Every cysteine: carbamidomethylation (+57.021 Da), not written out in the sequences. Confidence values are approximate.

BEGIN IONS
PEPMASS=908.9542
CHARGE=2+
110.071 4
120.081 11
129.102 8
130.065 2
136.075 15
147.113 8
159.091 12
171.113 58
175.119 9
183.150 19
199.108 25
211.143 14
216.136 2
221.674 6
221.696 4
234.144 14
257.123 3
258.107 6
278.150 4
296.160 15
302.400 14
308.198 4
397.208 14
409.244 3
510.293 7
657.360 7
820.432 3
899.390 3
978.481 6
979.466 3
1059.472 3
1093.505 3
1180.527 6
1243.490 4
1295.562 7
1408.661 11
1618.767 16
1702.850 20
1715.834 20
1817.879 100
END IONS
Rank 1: TPPILDSDGTYFLYSK
Est. probability: 0.99
Modifications: none
Theoretical neutral mass: 1815.8931 Da
Explained intensity: 56%
Measured neutral mass: 1815.894 Da
Annotated peaks: 120.081 (immonium F) | 129.102 (y1-H2O) | 136.075 (immonium Y) | 147.113 (y1) | 171.113 (a2) | 183.150 (int. PI-CO) | 199.108 (b2) | 211.143 (int. PI) | 216.136 (y2-H2O) | 234.144 (y2) | 278.150 (b3-H2O) | 296.160 (b3) | 308.198 (int. PPI) | 397.208 (y3) | 409.244 (b4) | 510.293 (y4) | 657.360 (y5) | 820.432 (y6) | 978.481 (y8) | 979.466 (b10-H2O) | 1295.562 (y11) | 1408.661 (y12) | 1715.834 (y15)

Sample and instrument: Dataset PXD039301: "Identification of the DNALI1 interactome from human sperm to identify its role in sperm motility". The sample under study is from Homo sapiens. Conditions of this sample: material: sperm; treatment: anti-DNALI1 immunoprecipitation; extract: immunoprecipitate, in-gel digest. For digestion, trypsin was used. The experiment used Orbitrap Fusion as its mass spectrometer. The software merged each recognised isotope cluster into one peak at charge 1.